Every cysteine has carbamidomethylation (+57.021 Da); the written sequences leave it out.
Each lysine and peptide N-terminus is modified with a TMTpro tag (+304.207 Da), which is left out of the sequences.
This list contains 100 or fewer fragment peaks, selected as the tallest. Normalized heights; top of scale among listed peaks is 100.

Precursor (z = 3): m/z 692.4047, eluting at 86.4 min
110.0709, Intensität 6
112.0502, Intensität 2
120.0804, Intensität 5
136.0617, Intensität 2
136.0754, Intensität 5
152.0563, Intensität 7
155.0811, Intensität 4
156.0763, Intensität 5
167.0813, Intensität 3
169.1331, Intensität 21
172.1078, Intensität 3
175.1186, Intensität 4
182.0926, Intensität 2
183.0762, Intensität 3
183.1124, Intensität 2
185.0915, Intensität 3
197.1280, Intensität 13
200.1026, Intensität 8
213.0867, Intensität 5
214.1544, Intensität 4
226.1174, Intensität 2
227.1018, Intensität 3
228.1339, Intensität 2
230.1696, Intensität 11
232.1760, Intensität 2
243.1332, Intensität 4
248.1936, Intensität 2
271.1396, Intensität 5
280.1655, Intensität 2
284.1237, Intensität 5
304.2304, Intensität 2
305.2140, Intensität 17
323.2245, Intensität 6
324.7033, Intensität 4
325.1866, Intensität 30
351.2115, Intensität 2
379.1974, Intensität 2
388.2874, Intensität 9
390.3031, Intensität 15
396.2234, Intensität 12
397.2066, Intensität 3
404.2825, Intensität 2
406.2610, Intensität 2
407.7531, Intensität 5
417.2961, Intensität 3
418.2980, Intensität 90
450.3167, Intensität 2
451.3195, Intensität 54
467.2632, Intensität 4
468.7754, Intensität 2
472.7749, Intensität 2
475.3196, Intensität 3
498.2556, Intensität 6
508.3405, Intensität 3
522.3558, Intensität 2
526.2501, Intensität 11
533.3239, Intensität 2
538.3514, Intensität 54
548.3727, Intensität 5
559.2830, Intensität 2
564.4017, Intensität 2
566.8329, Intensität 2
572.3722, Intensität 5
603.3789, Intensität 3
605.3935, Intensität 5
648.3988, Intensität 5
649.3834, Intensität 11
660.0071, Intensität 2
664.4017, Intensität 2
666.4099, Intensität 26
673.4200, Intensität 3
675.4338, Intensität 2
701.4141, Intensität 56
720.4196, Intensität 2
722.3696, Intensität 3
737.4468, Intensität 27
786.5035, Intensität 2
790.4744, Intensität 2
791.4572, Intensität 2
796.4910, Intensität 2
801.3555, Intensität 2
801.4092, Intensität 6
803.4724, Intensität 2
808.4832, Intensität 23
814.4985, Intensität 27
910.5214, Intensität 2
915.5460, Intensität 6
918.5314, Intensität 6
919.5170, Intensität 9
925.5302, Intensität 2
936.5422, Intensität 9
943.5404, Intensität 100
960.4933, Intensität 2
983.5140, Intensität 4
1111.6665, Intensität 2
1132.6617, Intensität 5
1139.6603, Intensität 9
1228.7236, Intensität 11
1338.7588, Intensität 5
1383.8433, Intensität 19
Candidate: LPGELEPVQAAQSK [99%]
Formula: C80[13C]14H157N19[15N]4O28 | Monoisotopic mass: 2074.1920 Da | Precursor error: +0.2 ppm | Bond coverage: 11 of 13 | Protein's organism: Mus musculus | Order not fixed by the main ion series: P2-G3, P7-V8
Peak identities: 155.0811 (int(PG)) | 169.1331 (int(PV-CO)) | 172.1078 (int(QA-CO)) | 197.1280 (int(PV)) | 200.1026 (int(QA)) | 227.1018 (int(EP)) | 228.1339 (int(VQ)) | 243.1332 (int(EL)) | 271.1396 (int(QAA)) | 284.1237 (int(PGE)) | 305.2140 (intact tag) | 324.7033 (y3-H2O++) | 325.1866 (int(PVQ)) | 390.3031 (a1) | 396.2234 (int(PVQA)) | 397.2066 (int(PGEL)) | 418.2980 (b1) | 451.3195 (y1) | 467.2632 (int(PVQAA)) | 468.7754 (y6++) | 526.2501 (int(PGELE)) | 538.3514 (y2) | 566.8329 (y8++) | 572.3722 (b3) | 648.3988 (y3-H2O) | 649.3834 (y3-NH3) | 666.4099 (y3) | 673.4200 (a4) | 701.4141 (b4) | 720.4196 (y4-NH3) | 737.4468 (y4) | 786.5035 (a5) | 790.4744 (y5-H2O) | 791.4572 (y5-NH3) | 796.4910 (b5-H2O) | 808.4832 (y5) | 814.4985 (b5) | 915.5460 (a6) | 918.5314 (y6-H2O) | 919.5170 (y6-NH3) | 925.5302 (b6-H2O) | 936.5422 (y6) | 943.5404 (b6) | 1111.6665 (a8) | 1132.6617 (y8) | 1139.6603 (b8) | 1338.7588 (b10)

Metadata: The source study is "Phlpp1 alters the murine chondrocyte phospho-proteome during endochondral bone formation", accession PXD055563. The analysed material came from Mus musculus. Proteins were subjected to digestion with trypsin. The instrument was Orbitrap Fusion Lumos.